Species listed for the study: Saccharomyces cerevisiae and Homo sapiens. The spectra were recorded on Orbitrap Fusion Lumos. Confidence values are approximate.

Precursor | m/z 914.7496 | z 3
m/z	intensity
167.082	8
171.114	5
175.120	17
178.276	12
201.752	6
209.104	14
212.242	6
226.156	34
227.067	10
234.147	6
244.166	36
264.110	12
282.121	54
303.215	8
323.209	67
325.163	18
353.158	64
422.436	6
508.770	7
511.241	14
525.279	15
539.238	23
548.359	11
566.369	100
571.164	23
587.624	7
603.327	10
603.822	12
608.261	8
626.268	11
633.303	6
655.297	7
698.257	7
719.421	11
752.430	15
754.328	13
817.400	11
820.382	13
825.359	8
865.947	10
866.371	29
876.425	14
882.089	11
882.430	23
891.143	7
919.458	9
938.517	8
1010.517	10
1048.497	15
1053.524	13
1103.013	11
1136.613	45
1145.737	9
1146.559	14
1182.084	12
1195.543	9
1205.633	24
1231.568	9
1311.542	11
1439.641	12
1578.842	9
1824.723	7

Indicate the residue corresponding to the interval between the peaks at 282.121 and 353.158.
Observed difference: 71.037. Matching residue: alanine (A). Residue mass: 71.037.

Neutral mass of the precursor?
2741.227 Da, which is the difference m/z − 1.00728 multiplied by 3.

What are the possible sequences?
SGHAWSGAANQEDKS[Phospho]PTWGEPPKPK
Match probability: 0.98

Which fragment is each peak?
244.166 [y2+]; 566.369 [y5+]; 752.430 [y7+]; 938.517 [y8+]; 1136.613 [y10+]; 1195.543 [y21++]; 282.121 [b3+]; 353.158 [b4+]; 539.238 [b5+]; 626.268 [b6+]; 754.328 [b8+]; 825.359 [b9+]; 1311.542 [b13+]; 1439.641 [b14+]; 226.156 [y2-H2O+]; 1205.633 [y11-H3PO4+]; 603.327 [y11-H3PO4++]; 1053.524 [y20-H3PO4++]; 1146.559 [y21-H3PO4++]; 1182.084 [y22-H3PO4++]; 264.110 [b3-H2O+]; 608.261 [b6-H2O+]; 325.163 [a4+]; 511.241 [a5+]; 882.089 [prec-H3PO4+++]; 209.104 [int(HA)]; 323.209 [int(PPK)]; 603.822 [y11-H3PO4++ iso1]; 882.430 [prec-H3PO4+++ iso1]

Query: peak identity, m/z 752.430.
The identity of the m/z 752.430 peak is y7+: the last 7 residues (GEPPKPK), charge 1+.

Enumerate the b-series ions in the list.
b3, b4, b5, b6, b8, b9, b13 and b14.

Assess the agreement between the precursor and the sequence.
The deviation from the calculated m/z of 914.7484 is +1.3 ppm.